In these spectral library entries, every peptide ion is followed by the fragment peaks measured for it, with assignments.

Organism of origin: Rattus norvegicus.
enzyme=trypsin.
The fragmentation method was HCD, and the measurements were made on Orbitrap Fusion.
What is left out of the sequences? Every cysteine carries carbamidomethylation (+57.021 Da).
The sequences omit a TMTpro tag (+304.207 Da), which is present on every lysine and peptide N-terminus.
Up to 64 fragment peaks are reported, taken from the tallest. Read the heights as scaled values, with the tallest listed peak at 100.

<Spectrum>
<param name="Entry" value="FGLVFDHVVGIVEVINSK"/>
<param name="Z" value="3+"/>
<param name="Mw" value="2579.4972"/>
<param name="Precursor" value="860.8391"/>
<masses>560.808 983.550 546.811 610.342 688.387 348.256 721.456 652.394 173.502 451.320 765.478 622.388 538.351 596.345 993.587 659.875 868.524 305.214 120.081 864.547 1262.761 858.983 366.267 230.170 560.308 1092.658 452.282 744.928 225.098 229.118 794.463 635.366 645.879 175.119 1120.610 730.931 253.092 609.842 1032.488 551.803 537.806 399.222 1741.591 1187.643 833.900 1361.823 228.134 153.091 1387.370 787.393 776.449 361.231 340.604 917.382 1760.011 329.685 323.225 319.021 923.042 564.542 1318.848 717.989 1522.953 571.948</masses>
<heights>100 78 45 42 34 29 23 23 23 21 19 17 16 15 12 12 10 9 9 8 8 8 8 8 8 7 7 7 7 7 6 6 5 5 5 5 5 4 4 4 4 4 4 4 4 4 4 4 4 4 4 4 4 4 4 4 3 3 3 3 3 3 3 3</heights>
<ann>"b7²⁺" "b6" "" "b8²⁺" "b10²⁺" "" "b4" "y3" "" "y1" "y4" "b3" "y2" "" "y6" "b9²⁺" "b5" "tag ion" "imm(F)" "y5" "y9" "b13²⁺" "" "" "" "y7" "b1" "b11²⁺" "int DH-CO" "int VE" "b12²⁺" "y3-NH3" "" "" "b7" "" "int DH" "" "" "b7-H2O²⁺" "" "int GIVE" "" "" "" "y10" "int IN" "" "" "" "" "" "" "" "" "" "" "" "" "" "" "" "" ""</ann>
</Spectrum>
Conf.: 99%

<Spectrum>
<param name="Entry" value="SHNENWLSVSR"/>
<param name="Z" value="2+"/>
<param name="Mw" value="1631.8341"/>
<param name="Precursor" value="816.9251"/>
<masses>173.499 1478.722 574.388 305.214 443.720 1477.722 672.367 475.320 1472.706 1476.720 230.170 175.119 392.246 1471.702 1475.714 1474.711 451.319 744.317 522.763 1241.606 393.278 1104.539 536.760 808.411 861.458 886.432 323.225 448.251 1458.694 627.813 747.413 348.256 643.347 244.129 501.334 561.337 546.395 812.753 233.180 768.900 903.145 430.228 584.790 704.394 1248.228 501.310 980.923 807.919 248.194 895.700 793.411 743.315 201.292 1456.687 172.072 1553.255 777.416 364.251 716.303 1289.028 361.219 1366.274 232.177 1417.438</masses>
<heights>100 67 62 54 49 48 48 45 45 44 40 38 37 35 32 28 27 24 24 22 19 19 18 17 17 16 15 15 15 13 13 12 11 11 11 10 10 10 10 9 9 9 9 9 9 9 9 9 9 8 8 8 8 8 8 8 8 8 8 8 8 8 8 8</heights>
<ann>"" "" "" "tag ion" "b5²⁺" "" "" "" "" "" "" "y1" "b1" "" "" "" "" "" "" "y10" "" "y9" "b6²⁺" "precursor-NH3²⁺" "y7" "b5" "" "y4" "" "b8-H2O²⁺" "y6" "" "b3" "" "" "y5" "" "" "" "" "" "" "b7-NH3²⁺" "" "" "a2" "" "precursor-H2O²⁺" "" "" "" "" "" "" "" "" "" "a1" "" "" "y3" "" "" ""</ann>
</Spectrum>
Conf.: 99%

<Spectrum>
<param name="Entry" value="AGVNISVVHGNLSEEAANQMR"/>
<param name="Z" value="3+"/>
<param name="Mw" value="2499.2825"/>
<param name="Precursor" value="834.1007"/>
<masses>588.404 475.320 701.488 646.384 1319.600 362.236 414.748 447.325 828.489 1035.452 846.500 532.341 1456.659 230.170 1044.637 759.468 945.568 690.335 305.214 175.119 433.273 728.833 1262.578 1148.536 927.558 819.378 673.493 195.088 560.408 376.251 423.754 273.160 406.235 380.238 464.283 173.501 237.135 948.419 451.320 309.130 297.156 619.298 232.177 676.883 816.514 1555.727 662.886 619.862 291.120 1302.574 720.322 719.828 422.214 917.573 548.261 323.696 388.187 348.257 158.092 731.474 294.156 504.346 1439.633 645.381</masses>
<heights>100 85 63 44 38 37 24 23 22 22 21 20 20 19 17 15 15 13 13 13 13 11 10 10 10 9 9 9 9 9 9 8 8 7 7 7 7 7 6 6 6 6 5 5 5 5 5 4 4 4 4 4 4 4 4 4 4 3 3 3 3 3 3 3</heights>
<ann>"" "" "" "b4" "y12" "" "" "" "b6-H2O" "y9" "b6" "b3" "y13" "" "b8" "b5" "b7" "y6" "tag ion" "y1" "b2" "y13²⁺" "y11" "y10" "b7-H2O" "y7" "" "int HG" "" "b1" "" "" "" "" "" "" "int VH" "y8" "" "int HGN" "" "y5" "" "b11²⁺" "" "y14" "" "b10²⁺" "" "y12-NH3" "y13-NH3²⁺" "y13-H2O²⁺" "int HGNL" "a7" "y4" "" "" "a1" "y1-NH3" "a5" "int VHG" "a3" "y13-NH3" ""</ann>
</Spectrum>
Conf.: 99%

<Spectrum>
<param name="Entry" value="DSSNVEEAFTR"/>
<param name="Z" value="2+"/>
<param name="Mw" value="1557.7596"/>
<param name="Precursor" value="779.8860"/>
<masses>432.133 1403.648 1139.531 175.119 1398.629 442.241 494.272 1402.643 623.314 305.214 708.348 420.241 1397.630 1401.640 416.261 230.170 378.177 158.092 755.346 646.384 173.498 518.326 705.421 120.081 259.140 1065.500 490.330 663.410 404.283 936.459 716.281 419.257 1385.621 714.264 807.416 1136.538 348.658 531.165 451.319 770.881 540.256 233.180 406.154 1380.606 585.277 423.236 747.895 696.308 492.166 517.366 1329.601 276.166 454.240 533.256 462.143 391.166 362.235 418.299 504.165 486.208 348.256 568.249 469.181 1052.504</masses>
<heights>100 99 98 93 92 79 77 69 48 46 45 43 42 41 41 40 39 36 32 30 28 26 26 25 25 23 23 23 22 22 21 20 20 20 20 19 18 18 18 18 17 17 17 15 15 15 15 15 14 14 14 13 13 13 13 13 13 13 12 12 12 11 11 11</heights>
<ann>"" "" "y10" "y1" "" "" "y4" "" "y5" "tag ion" "b4" "b1" "" "" "" "" "" "y1-NH3" "" "" "" "" "" "imm(F)" "y2-NH3" "b7" "" "" "" "b6" "" "" "" "" "b5" "b8" "" "" "" "precursor-H2O²⁺" "" "" "" "" "" "y3" "" "" "" "" "" "y2" "" "" "" "" "" "" "" "" "" "" "" "y9"</ann>
</Spectrum>
Conf.: 99%